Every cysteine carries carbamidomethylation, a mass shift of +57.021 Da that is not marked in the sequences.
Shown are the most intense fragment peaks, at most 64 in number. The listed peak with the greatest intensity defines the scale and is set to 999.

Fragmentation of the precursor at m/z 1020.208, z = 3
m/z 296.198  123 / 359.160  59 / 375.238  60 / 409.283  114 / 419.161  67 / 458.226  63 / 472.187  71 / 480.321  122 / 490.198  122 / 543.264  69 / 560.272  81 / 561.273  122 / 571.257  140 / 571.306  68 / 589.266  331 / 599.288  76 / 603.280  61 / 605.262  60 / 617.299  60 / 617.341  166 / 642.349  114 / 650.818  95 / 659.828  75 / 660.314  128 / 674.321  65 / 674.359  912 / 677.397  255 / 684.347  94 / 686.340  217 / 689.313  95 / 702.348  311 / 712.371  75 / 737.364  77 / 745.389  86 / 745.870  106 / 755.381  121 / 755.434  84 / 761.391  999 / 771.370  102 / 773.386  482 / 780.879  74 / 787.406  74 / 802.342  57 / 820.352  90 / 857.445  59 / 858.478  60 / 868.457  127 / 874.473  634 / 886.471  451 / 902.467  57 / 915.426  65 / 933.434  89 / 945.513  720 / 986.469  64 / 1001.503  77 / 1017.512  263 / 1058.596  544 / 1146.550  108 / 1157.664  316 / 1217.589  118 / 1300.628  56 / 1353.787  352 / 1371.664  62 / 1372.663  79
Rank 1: MGTEAVLALMEATATSQPVVIAISGNQTVR
Estimated probability: 0.50
Other candidates: MGTEAVLALMEATATSQPVVIALSGNQTVR (0.50)
Peak assignments under the best match:
296.198  internal PVV
375.238  y3
409.283  internal PVVI
419.161  b4
472.187  b5-H2O
480.321  internal PVVIA
490.198  b5
561.273  a6
571.257  b6-H2O
589.266  b6
617.341  y5
674.359  y6
677.397  y13^2
702.348  b7
745.389  a8
755.381  b8-H2O
761.391  y7
773.386  b8
857.445  y8-NH3
858.478  a9
868.457  b9-H2O
874.473  y8
886.471  b9
945.513  y9
1017.512  b10
1058.596  y10
1146.550  b11
1157.664  y11
1217.589  b12
1300.628  b13-H2O
1353.787  y13
1371.664  b14-H2O
1372.663  b14-H2O M+1

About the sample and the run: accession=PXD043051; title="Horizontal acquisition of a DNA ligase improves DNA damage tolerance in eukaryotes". The sample originates from Adineta vaga. Sample details: material: whole animal soluble protein extract. The protease here was trypsin. Source instrument: timsTOF Pro.